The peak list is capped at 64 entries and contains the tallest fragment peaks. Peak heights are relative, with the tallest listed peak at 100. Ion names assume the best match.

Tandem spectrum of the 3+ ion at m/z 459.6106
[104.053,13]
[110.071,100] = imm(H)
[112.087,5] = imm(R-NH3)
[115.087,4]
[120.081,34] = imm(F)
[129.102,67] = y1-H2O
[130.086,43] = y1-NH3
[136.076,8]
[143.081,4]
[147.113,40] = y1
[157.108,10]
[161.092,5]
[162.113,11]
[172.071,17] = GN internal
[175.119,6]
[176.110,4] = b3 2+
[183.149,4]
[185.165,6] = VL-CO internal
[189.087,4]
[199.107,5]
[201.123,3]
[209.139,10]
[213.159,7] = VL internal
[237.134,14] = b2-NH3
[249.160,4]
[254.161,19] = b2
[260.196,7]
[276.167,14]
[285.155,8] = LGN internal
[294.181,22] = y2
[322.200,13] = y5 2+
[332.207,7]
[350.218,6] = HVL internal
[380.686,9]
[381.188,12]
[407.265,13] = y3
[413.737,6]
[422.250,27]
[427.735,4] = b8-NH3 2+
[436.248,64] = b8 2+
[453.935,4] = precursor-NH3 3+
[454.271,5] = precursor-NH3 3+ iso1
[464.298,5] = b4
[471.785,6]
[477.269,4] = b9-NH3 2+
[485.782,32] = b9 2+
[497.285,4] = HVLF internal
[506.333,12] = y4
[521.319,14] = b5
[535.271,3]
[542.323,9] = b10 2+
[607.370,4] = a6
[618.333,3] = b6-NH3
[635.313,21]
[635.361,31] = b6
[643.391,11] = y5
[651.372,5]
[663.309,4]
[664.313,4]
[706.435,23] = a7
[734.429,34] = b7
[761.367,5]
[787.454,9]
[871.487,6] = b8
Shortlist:
1. RPPLGNVHVLFK 0.99
Modifications: none; Chemical formula: C65H105N19O14; Calculated monoisotopic mass: 1375.8088 Da; Precursor error: +0.8 ppm; Matched intensity: 75%; Cleavages seen: 10 of 11; Source protein: Phenylalanine--tRNA ligase alpha subunit (pheS, B5Y859); Location: 102-113; Taxon: Coprothermobacter proteolyticus; Measured neutral mass: 1375.810 Da

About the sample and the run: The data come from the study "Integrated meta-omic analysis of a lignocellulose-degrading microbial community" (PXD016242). Recorded for this sample: organism: SEM1b microbial consortium (Ruminiclostridium thermocellum, Coprothermobacter proteolyticus, Methanothermobacter thermautotrophicus and others); material: cells from culture; medium: spruce cellulose medium; time: 13 h. Digestion protease: trypsin. Instrument: Q Exactive, HCD.